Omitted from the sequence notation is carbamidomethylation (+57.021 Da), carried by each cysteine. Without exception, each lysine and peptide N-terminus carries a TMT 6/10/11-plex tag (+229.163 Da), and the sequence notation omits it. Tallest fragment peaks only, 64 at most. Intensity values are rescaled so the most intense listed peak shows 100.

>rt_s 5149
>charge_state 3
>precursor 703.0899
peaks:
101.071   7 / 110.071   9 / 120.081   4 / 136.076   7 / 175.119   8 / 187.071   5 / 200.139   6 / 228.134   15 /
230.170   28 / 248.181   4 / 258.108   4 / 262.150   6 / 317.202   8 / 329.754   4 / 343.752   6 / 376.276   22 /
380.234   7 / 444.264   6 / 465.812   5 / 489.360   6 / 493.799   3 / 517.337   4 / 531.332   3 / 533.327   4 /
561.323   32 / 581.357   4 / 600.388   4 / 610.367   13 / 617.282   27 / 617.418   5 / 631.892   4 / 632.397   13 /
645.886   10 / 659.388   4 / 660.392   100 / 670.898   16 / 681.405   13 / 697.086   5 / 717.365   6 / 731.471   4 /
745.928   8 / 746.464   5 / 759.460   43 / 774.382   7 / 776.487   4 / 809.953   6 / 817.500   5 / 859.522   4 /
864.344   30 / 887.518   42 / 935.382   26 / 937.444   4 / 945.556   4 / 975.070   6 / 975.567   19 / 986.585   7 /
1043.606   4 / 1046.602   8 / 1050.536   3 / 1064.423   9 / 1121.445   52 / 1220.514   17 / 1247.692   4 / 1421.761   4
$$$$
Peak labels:
ion	m/z
intact tag	230.170
y1+	376.276
b9++	681.405
b7++	610.367
b8++	645.886
b10++	745.928
y8+	1046.602
Q immonium	101.071
b11++	809.953
y2+	489.360
b2++	343.752
b4++	465.812
y3+	617.418
parent-H2O+++	697.086
y4+	746.464
y5+	817.500
y7+	945.556
y3-NH3+	600.388
F immonium	120.081
y11+	1421.761
b5++	531.332
Assignment: VKPFMTGAAEQIK
P(correct): 99%
Other possibilities: none
Modifications: only the fixed ones; Theoretical neutral mass: 2106.2480 Da; Mass error: -0.0 ppm; Explained intensity: 23%; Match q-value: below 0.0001; From protein: Translationally-controlled tumor protein (TPT1, A0ABI7ZQR2); Neutral mass: 2106.248 Da
Likely also present: SPFVVQVGEACSPNACR, charge 3, m/z 703.01; its peaks: y1+ 175.119, b3+ 561.323, y5+ 617.282, b4+ 660.392, b5+ 759.460, y7+ 864.344, b6+ 887.518, y8+ 935.382, b7+ 986.585, b8+ 1043.606, y9+ 1064.423, y10+ 1121.445, y11+ 1220.514

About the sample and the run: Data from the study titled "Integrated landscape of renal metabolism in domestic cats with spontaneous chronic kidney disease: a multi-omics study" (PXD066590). Organism(s): Felis catus. The sample: material: kidney medulla. The proteins underwent trypsin digestion. The mass spectrometer was Orbitrap Fusion Lumos.